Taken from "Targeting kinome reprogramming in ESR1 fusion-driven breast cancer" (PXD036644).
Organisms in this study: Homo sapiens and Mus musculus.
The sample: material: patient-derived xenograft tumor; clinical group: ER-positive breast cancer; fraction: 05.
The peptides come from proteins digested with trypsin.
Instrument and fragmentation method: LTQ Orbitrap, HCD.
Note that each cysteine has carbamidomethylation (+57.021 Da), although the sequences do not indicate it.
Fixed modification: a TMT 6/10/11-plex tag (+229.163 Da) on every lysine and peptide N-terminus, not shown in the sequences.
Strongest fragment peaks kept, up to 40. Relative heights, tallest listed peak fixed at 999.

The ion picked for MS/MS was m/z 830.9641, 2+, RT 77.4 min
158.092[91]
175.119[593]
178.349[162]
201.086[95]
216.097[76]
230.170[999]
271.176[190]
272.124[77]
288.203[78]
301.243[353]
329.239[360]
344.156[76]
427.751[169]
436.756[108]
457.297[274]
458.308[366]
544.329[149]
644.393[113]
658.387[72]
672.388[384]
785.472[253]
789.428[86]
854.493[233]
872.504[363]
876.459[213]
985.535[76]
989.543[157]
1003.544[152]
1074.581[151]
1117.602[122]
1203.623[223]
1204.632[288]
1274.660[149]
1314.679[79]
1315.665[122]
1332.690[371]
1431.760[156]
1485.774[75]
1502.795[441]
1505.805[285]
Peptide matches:
  VQSQLSMAEAVLR (99%)
Modifications: only the fixed ones | Calculated mass: 1659.9181 Da | Error: -2.7 ppm | Explained intensity: 84% | Bond coverage: 12 of 12 | Source protein: FYVE and coiled-coil domain-containing protein 1 (FYCO1, Q9BQS8) | Residues: 809-821 | Species: Homo sapiens
What each peak is:
158.092[91] y1-NH3+
175.119[593] y1+
178.349[162] ?
201.086[95] int. AE
216.097[76] int. QS
230.170[999] cleaved tag
271.176[190] y2-NH3+
272.124[77] int. AEA
288.203[78] y2+
301.243[353] a1+
329.239[360] b1+
344.156[76] int. QSQ
427.751[169] ?
436.756[108] ?
457.297[274] b2+
458.308[366] y4+
544.329[149] b3+
644.393[113] a4+
658.387[72] y6+
672.388[384] b4+
785.472[253] b5+
789.428[86] y7+
854.493[233] b6-H2O+
872.504[363] b6+
876.459[213] y8+
985.535[76] b7-H2O+
989.543[157] y9+
1003.544[152] b7+
1074.581[151] b8+
1117.602[122] y10+
1203.623[223] b9+
1204.632[288] y11+
1274.660[149] b10+
1314.679[79] y12-H2O+
1315.665[122] y12-NH3+
1332.690[371] y12+
1431.760[156] ?
1485.774[75] ?
1502.795[441] ?
1505.805[285] ?